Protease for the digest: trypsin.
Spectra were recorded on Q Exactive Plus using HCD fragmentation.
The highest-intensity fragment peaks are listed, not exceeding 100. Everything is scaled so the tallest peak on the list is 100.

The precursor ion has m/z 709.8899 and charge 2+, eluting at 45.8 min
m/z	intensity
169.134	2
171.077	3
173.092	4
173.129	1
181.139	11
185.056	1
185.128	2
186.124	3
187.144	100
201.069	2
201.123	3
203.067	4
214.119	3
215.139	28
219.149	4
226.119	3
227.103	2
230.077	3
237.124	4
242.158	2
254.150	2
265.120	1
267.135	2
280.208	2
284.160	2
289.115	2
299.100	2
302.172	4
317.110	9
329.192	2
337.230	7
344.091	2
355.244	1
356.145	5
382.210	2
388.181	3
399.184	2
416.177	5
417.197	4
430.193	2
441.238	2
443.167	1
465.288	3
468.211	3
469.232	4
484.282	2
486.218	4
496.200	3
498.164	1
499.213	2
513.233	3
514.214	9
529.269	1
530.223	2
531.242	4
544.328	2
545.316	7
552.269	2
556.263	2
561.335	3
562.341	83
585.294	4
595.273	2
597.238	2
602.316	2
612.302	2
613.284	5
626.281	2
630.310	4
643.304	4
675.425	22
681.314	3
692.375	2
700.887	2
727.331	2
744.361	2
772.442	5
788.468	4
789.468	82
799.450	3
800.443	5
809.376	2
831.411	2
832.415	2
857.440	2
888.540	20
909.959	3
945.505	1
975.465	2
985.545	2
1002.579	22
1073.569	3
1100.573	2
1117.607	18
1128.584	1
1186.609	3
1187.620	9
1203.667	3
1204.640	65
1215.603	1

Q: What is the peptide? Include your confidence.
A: TLSDNVNLPQGVR(+6.02) (0.99)

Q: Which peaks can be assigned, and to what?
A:
- 173.13: internal LS-CO
- 181.14: y1
- 185.06: internal SD-H2O
- 186.12: internal NV-CO
- 187.14: a2
- 201.12: internal LS
- 203.07: internal SD
- 214.12: internal NV
- 215.14: b2
- 226.12: internal PQ
- 230.08: internal DN
- 280.21: y2
- 284.16: b3-H2O
- 299.10: internal SDN-H2O
- 302.17: b3
- 317.11: internal SDN
- 337.23: y3
- 382.21: internal PQGV
- 399.18: b4-H2O
- 416.18: internal SDNV
- 417.20: b4
- 430.19: internal LSDN
- 465.29: y4
- 513.23: b5-H2O
- 514.21: b5-NH3
- 531.24: b5
- 545.32: y5-NH3
- 562.34: y5
- 602.32: a6
- 612.30: b6-H2O
- 613.28: b6-NH3
- 630.31: b6
- 675.43: y6
- 700.89: precursor-H2O^2+
- 727.33: b7-NH3
- 744.36: b7
- 772.44: y7-NH3
- 789.47: y7
- 857.44: b8
- 888.54: y8
- 985.55: y9-NH3
- 1002.58: y9
- 1100.57: y10-NH3
- 1117.61: y10
- 1187.62: y11-NH3
- 1204.64: y11

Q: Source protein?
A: Serine/threonine-protein kinase DCLK1 (DCLK1, O15075), residues 94 to 106.

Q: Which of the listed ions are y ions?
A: y1, y2, y3, y4, y5, y6, y7, y8, y9, y10 and y11.